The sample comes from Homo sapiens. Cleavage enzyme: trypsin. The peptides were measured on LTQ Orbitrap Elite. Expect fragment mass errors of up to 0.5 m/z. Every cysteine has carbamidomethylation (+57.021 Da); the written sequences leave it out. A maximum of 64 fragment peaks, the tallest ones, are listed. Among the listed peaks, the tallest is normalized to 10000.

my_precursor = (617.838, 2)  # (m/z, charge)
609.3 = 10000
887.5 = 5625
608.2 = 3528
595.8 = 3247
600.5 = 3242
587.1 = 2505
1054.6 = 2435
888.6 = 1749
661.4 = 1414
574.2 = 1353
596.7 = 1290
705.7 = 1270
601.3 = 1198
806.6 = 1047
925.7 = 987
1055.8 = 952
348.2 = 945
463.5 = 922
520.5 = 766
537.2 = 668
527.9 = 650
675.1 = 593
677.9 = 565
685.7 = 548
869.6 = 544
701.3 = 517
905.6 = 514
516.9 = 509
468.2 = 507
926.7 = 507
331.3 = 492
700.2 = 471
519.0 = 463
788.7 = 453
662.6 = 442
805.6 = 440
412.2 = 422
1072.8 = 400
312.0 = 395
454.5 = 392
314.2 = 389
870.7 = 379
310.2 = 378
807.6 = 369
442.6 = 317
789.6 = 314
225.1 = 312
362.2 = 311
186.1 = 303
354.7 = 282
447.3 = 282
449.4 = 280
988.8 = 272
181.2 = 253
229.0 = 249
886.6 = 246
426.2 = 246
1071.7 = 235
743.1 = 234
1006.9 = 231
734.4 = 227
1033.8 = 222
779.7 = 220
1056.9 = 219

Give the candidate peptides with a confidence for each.
GQR[Label:13C(6)]PETLHER[Label:13C(6)] (confidence 0.99)

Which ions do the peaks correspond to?
ion	m/z
y1	181.2
y2	310.2
y3	447.3
y5	661.4
y7	887.5
b2	186.1
b3	348.2
b5	574.2
b8	925.7
b8^2+	463.5
b9	1054.6
y7-H2O	869.6
precursor-H2O^2+	609.3
y5 iso1	662.6
y7-H2O iso1	870.7
y7 iso1	888.6
b8 iso1	926.7